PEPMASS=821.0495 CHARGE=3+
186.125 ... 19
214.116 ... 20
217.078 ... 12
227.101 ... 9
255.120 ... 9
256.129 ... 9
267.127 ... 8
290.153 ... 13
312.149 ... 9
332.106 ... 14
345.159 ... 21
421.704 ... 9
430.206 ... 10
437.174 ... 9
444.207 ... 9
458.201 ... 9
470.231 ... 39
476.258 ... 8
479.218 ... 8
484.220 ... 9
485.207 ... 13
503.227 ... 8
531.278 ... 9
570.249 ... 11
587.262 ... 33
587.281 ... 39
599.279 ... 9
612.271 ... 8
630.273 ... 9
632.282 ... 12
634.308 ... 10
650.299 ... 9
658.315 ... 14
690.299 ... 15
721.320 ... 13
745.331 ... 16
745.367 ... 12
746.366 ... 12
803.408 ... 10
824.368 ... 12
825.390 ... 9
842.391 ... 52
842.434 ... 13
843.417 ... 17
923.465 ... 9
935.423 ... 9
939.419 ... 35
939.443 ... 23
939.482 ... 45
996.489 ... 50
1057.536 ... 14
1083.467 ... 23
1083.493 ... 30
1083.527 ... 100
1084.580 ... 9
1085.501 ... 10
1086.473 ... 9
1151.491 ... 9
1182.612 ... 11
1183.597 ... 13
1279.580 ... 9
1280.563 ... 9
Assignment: NVMSAFGLTDDQVSGPPSAPAEDR
Reliability: 99%
Mods: none
Molecular formula: C103H161N29O39S
Theoretical neutral mass: 2460.1227 Da
Precursor error: +1.6 ppm
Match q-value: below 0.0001
Taxon: Homo sapiens
Measured neutral mass: 2460.127 Da
Residues the ladder does not order: N1-V2, S4-A5, G7-D11, P17-S18, P20-R24
Matched peaks:
  186.125 a2
  214.116 b2
  256.129 int PSA
  332.106 int TDD
  345.159 b3
  421.704 y8^2+
  470.231 y9^2+
  503.227 b5
  570.249 y5-NH3
  587.281 y5
  632.282 b6-H2O
  650.299 b6
  658.315 y6
  690.299 b7-NH3
  825.390 y8-NH3
  842.391 y8
  939.443 y9
  996.489 y10
  1083.493 y11
  1151.491 b11
  1279.580 b12

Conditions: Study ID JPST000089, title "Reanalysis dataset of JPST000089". Source species: Homo sapiens. Fibroblast protein digest analysed without prefractionation on a 2 m monolithic silica C18 capillary column, TripleTOF 5600; searched with ProteinPilot, X!Tandem and Comet against UniProt/Swiss-Prot human, 1% FDR by target-decoy. Recorded for this sample: strain: TIG-120; material: dermal fibroblast cells. Digested with trypsin. Acquisition instrument: TripleTOF 5600.